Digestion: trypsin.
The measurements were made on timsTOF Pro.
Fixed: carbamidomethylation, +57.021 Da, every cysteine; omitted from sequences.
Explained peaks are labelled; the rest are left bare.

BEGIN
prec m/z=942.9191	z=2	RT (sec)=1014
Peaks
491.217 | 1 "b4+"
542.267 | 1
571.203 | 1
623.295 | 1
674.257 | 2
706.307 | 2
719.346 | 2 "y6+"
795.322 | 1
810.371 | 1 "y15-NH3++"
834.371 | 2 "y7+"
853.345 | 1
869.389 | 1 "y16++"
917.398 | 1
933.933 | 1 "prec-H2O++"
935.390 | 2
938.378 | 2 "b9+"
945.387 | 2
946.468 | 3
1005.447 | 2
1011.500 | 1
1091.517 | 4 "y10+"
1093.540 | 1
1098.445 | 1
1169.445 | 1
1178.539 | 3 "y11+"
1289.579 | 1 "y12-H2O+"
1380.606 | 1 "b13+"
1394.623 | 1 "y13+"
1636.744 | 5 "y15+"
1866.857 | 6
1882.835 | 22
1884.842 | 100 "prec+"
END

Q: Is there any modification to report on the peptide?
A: No modification to report.

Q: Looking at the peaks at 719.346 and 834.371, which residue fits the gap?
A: Here the gap is 115.025, a match for aspartate (D) with its residue mass of 115.027.

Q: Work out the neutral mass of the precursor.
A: The neutral mass is 1883.824 Da, from (m/z − 1.00728) × 2.

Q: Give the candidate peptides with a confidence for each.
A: FTQNSESGSLDVDQETK
Confidence: very strong, 99%

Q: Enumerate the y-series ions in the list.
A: y6, y7, y10, y11, y13, y15 and y16.